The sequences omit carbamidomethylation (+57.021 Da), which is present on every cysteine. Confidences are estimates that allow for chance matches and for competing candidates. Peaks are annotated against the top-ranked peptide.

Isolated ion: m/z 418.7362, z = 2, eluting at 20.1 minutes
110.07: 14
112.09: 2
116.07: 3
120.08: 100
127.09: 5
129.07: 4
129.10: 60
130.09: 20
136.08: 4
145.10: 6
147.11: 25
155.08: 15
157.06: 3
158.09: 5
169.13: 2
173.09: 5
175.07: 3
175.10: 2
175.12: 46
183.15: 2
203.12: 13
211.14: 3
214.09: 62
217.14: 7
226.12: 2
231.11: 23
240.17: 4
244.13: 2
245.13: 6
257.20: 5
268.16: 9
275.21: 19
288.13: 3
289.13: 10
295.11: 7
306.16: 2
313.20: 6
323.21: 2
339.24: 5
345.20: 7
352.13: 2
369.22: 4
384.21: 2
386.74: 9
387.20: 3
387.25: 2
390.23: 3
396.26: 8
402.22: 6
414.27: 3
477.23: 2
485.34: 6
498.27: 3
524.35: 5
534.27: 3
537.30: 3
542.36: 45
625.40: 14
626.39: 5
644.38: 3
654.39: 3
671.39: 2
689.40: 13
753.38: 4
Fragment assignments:
y1 +K	147.11
y2 +K	275.21
y4 +PL	485.34
y5 +G	542.36
y6 +M[Oxidation]	689.40
y6^2+	345.20
b2 +FM[Oxidation]	295.11
b3 +G	352.13
y1-H2O	129.10
y1-NH3	130.09
y2-H2O	257.20
y6-CH4SO	625.40
y6-CH4SO^2+	313.20
b2-CH4SO	231.11
b3-CH4SO	288.13
b5-CH4SO	498.27
p-CH4SO^2+	386.74
internal GPL	268.16
internal PLK	339.24
internal GPLK	396.26
immonium F	120.08
Plausible peptides:
1. FM[Oxidation]GPLKK - confident
Elemental formula: C39H65N9O9S
Monoisotopic mass: 835.4626 Da
Error: -5.7 ppm
Bond coverage: 5 of 6
Protein's organism: Homo sapiens
Measured neutral mass: 835.458 Da
Termini: one end was not made by the enzyme

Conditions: Sample organism: Homo sapiens. Recorded for this sample: strain: A549; material: cell lysate immunoprecipitate; genotype: FGFR3 overexpression; extract: anti-FLAG immunoprecipitation. enzyme=trypsin. MS instrument: Orbitrap Exploris 480 | fragmentation: HCD.